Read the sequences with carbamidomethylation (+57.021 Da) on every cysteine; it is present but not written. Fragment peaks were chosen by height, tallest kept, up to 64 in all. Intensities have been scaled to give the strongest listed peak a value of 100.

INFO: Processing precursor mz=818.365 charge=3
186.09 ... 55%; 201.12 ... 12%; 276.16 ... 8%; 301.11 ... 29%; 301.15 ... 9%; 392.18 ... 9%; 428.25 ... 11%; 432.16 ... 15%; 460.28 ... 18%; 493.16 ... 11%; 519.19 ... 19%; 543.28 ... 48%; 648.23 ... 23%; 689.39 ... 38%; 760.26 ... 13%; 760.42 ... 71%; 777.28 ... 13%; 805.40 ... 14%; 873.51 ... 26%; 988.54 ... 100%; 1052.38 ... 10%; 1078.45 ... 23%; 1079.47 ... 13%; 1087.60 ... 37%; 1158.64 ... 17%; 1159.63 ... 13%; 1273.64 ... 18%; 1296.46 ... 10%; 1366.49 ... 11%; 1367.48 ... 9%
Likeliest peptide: NADMSEEM[+15.9949]QQDAVDIATQALEK (confident, 99%)
Chemical formula: C98H161N27O42S2; Cleavages seen: 16 of 21
What each peak is: 276.16 = y2 +EK, 460.28 = y4 +AL, 689.39 = y6 +TQ, 760.42 = y7 +A, 873.51 = y8 +I, 988.54 = y9 +D, 1087.60 = y10 +V, 1158.64 = y11 +A, 1273.64 = y12 +D, 186.09 = b2 +NA, 301.11 = b3 +D, 432.16 = b4 +M, 519.19 = b5 +S, 648.23 = b6 +E, 777.28 = b7 +E, 1052.38 = b9 +M[+15.9949]Q, 1366.49 = b12 +QDA, 428.25 = y8-H2O²⁺, 760.26 = b7-NH3, 301.15 = int(ATQ), 493.16 = int(SEEM[+15.9949])

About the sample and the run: Organisms in this study: Ramazzottius varieornatus and Hypsibius exemplaris. Storage cells from 100 starved adults per replicate isolated in HBSS, filtered (35 µm), processed with iST kit (lysis, trypsin digestion); nanoLC C18 120 min gradient, Orbitrap Exploris 480 with FAIMS (CV -45/-60), DDA HCD. Sample conditions: material: storage cells; treatment: starved 48 h. The protease here was trypsin. Mass spectrometer: Orbitrap Exploris 480. Fragmentation method: HCD.